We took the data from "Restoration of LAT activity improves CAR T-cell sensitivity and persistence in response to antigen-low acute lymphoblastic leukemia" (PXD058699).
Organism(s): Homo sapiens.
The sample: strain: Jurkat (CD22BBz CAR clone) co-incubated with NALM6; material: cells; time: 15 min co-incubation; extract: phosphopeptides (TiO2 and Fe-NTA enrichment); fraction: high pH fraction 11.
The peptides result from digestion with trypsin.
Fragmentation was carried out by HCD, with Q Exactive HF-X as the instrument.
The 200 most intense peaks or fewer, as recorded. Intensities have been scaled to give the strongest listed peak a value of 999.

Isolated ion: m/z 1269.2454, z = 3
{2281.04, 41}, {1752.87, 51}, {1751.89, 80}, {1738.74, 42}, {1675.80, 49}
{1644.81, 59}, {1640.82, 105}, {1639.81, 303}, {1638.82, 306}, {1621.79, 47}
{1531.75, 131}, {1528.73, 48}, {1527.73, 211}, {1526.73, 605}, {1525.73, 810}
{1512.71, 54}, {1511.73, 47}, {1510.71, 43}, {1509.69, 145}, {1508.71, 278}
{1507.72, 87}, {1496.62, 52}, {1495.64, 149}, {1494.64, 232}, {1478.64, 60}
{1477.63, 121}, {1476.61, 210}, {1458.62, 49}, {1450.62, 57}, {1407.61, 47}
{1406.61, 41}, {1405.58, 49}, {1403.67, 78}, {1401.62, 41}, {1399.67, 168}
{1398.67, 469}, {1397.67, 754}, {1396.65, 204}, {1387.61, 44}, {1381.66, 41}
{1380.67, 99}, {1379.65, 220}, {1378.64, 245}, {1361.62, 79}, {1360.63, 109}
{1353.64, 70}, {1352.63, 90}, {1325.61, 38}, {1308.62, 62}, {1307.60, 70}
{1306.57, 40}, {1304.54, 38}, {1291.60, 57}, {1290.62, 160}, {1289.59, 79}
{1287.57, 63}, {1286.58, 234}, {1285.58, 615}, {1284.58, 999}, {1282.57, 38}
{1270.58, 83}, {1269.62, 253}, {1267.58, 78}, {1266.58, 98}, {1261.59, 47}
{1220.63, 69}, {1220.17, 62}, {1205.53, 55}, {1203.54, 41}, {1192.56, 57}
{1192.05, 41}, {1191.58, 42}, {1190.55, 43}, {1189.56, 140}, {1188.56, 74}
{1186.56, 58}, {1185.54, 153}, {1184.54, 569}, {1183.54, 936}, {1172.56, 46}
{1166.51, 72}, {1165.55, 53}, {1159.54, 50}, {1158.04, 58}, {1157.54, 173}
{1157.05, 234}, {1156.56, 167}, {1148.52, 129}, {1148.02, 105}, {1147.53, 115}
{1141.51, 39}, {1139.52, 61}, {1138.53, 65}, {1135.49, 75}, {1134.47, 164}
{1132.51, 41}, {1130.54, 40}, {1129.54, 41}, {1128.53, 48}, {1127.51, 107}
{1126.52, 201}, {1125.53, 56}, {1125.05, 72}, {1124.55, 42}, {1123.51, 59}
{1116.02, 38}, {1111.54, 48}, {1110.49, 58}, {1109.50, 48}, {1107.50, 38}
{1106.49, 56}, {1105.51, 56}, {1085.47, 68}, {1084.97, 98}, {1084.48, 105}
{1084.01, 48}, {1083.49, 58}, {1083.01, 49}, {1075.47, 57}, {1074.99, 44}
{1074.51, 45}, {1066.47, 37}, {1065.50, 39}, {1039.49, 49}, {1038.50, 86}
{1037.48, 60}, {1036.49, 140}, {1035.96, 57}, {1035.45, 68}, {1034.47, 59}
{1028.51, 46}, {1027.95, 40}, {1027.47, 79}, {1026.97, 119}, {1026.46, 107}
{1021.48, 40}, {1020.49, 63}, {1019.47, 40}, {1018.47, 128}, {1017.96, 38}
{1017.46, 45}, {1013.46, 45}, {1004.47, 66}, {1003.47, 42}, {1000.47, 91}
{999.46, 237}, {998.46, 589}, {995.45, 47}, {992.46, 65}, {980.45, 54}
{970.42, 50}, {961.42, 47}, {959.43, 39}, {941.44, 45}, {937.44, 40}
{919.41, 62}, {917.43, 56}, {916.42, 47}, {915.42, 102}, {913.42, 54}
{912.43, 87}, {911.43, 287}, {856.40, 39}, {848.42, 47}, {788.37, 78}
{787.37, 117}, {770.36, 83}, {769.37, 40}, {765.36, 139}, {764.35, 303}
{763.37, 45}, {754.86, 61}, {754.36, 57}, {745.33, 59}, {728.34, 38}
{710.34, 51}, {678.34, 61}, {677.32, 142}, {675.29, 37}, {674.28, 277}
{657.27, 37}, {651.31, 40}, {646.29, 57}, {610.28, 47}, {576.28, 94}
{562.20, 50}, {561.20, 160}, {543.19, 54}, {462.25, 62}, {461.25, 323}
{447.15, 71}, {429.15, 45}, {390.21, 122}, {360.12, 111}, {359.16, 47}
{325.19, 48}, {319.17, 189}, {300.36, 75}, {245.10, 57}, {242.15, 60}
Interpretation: STST(ph)PNVHMVSTTAPM(ox)DSNLIQLTGQSFSTDAAGSR
Estimated confidence: possible, 60%
Close rivals: STS(ph)TPNVHMVSTTAPM(ox)DSNLIQLTGQSFSTDAAGSR (unlikely, 20%); ST(ph)STPNVHMVSTTAPM(ox)DSNLIQLTGQSFSTDAAGSR (unlikely, 10%); S(ph)TSTPNVHMVSTTAPM(ox)DSNLIQLTGQSFSTDAAGSR (unlikely, 5%)
The fragments leave the site open.
Protein's organism: Homo sapiens | Observed mass: 3804.714 Da
Peak labels, assuming the first:
1284.58  y(13)+
1183.54  y(12)+
1525.73  y(15)+
1397.67  y(14)+
1285.58  y(13)+ M+1
1526.73  y(15)+ M+1
998.46  y(10)+
1184.54  y(12)+ M+1
1398.67  y(14)+ M+1
461.25  y(5)+
1638.82  y(16)+
764.35  y(8)+
1639.81  y(16)+ M+1
911.43  y(9)+
1508.71  y(15)-NH3+
674.28  internal PM(ox)DSNL
999.46  y(10)+ M+1
1286.58  y(13)+ M+2
1157.05  y(22)++ M+1
1494.64  b(14)+
1527.73  y(15)+ M+2
1476.61  b(14)-H2O+
1396.65  b(14)-H3PO4+
1126.52  y(11)+
319.17  y(3)+
1157.54  y(22)++ M+2
1399.67  y(14)+ M+2
1156.56  y(22)++
1134.47  b(10)+
561.20  internal PM(ox)DSN
1185.54  y(12)+ M+2
1495.64  b(14)+ M+1
677.32  y(7)+
1036.49  b(10)-H3PO4+
765.36  y(8)+ M+1
390.21  y(4)+
1477.63  b(14)-H2O+ M+1
360.12  internal PM(ox)D
1127.51  y(11)+ M+1
1640.82  y(16)+ M+2
1266.58  y(13)-H2O+
576.28  y(6)+
1507.72  y(15)-H2O+
912.43  y(9)+ M+1
1751.89  y(17)+
1267.58  y(13)-H2O+ M+1
1166.51  y(12)-NH3+
1125.05  y(22)-CH4SO++ M+1
447.15  internal PM(ox)DS
1287.57  y(13)+ M+3
462.25  y(5)+ M+1
678.34  internal PNVHMV
754.86  y(15)-NH3++
1478.64  b(14)-H2O+ M+2
1037.48  b(10)-H3PO4+ M+1
242.15  internal IQ
1123.51  b(11)-H3PO4+
1158.04  y(22)++ M+3
245.10  internal PM(ox)
1192.56  y(23)++ M+1
1291.60  b(25)-H3PO4++
754.36  y(15)-H2O++
980.45  y(10)-H2O+
1405.58  b(13)-H2O+
1109.50  y(11)-NH3+
1528.73  y(15)+ M+3
359.16  b(4)-H3PO4+
1621.79  y(16)-NH3+
1261.59  b(23)++
763.37  y(15)++
1124.55  y(22)-CH4SO++
1738.74  b(16)+
1192.05  y(23)++
1304.54  b(12)-H2O+
1325.61  b(13)-H3PO4+
675.29  internal PM(ox)DSNL M+1